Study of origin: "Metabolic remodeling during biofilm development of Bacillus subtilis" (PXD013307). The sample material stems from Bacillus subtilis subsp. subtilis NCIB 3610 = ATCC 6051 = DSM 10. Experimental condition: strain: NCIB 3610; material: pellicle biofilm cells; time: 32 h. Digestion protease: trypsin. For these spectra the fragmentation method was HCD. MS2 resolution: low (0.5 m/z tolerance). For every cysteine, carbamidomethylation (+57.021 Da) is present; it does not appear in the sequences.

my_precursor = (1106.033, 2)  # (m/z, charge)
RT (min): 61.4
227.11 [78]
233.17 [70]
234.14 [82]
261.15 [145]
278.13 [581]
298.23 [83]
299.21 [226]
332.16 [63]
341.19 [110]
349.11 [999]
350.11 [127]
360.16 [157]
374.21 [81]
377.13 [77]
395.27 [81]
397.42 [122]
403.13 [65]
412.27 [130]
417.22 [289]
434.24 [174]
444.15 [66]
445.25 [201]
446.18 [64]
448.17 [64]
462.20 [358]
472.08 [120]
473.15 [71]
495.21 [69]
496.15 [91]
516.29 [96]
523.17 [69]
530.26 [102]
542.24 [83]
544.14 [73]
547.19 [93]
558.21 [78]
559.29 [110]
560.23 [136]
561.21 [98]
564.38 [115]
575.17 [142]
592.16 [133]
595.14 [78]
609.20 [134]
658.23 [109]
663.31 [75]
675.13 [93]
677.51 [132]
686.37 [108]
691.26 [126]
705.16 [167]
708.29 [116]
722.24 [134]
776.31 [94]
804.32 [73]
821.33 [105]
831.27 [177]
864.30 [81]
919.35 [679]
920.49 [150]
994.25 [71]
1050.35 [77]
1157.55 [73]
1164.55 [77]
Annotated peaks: y2 234.14, y4 560.23, y5 675.13, y7 919.35, y8 1050.35, y9 1164.55, b2 278.13, b3 349.11, b4 462.20, b5 575.17, b6 722.24, b7 821.33, y4-H2O 542.24, y5-NH3 658.23, b2-NH3 261.15, b3-NH3 332.16, b4-H2O 444.15, b4-NH3 445.25, b5-NH3 558.21, a4 434.24, a5 547.19, b3 iso1 350.11, b4-NH3 iso1 446.18, y7 iso1 920.49
Shortlist:
1. YNAILFVPENMPFDYYSK [99%]
Calculated mass: 2210.0394 Da
Bonds covered: 12 of 17
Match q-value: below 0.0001
Measured neutral mass: 2210.051 Da